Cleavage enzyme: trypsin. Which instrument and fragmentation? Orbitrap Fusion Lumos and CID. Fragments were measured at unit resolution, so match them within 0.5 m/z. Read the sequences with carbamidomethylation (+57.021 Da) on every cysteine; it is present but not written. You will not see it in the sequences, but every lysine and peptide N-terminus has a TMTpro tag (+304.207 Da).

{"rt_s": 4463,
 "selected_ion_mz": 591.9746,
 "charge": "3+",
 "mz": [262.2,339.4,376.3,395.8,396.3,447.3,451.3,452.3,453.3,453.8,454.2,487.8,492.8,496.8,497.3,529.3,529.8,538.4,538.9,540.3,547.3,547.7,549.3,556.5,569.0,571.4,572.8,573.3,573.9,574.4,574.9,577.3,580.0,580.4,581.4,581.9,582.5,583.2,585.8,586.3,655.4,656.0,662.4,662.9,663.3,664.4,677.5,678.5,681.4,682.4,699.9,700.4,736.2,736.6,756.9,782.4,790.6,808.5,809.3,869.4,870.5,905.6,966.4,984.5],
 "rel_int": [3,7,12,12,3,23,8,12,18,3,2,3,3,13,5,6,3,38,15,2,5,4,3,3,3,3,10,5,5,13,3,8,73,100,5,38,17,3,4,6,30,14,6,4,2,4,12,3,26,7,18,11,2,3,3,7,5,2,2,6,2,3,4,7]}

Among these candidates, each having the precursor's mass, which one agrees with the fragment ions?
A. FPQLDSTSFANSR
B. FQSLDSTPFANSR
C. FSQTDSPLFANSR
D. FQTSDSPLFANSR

The answer is A, FPQLDSTSFANSR. Count the b and y ions that match: 13 for A, 7 for B, 5 for C and 7 for D.

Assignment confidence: 0.99
Peak annotations: 262.2 y2; 376.3 y3; 395.8 b4^2; 447.3 y4; 452.3 b1; 453.3 b5^2; 492.8 y9^2; 496.8 b6^2; 538.4 b7-H2O^2; 577.3 y5-NH3; 581.9 b8-H2O^2; 655.4 b9-H2O^2; 677.5 b3; 678.5 b3 isotope; 681.4 y6; 682.4 y6 isotope; 699.9 b10^2; 782.4 y7; 790.6 b4; 869.4 y8; 870.5 y8 isotope; 905.6 b5; 984.5 y9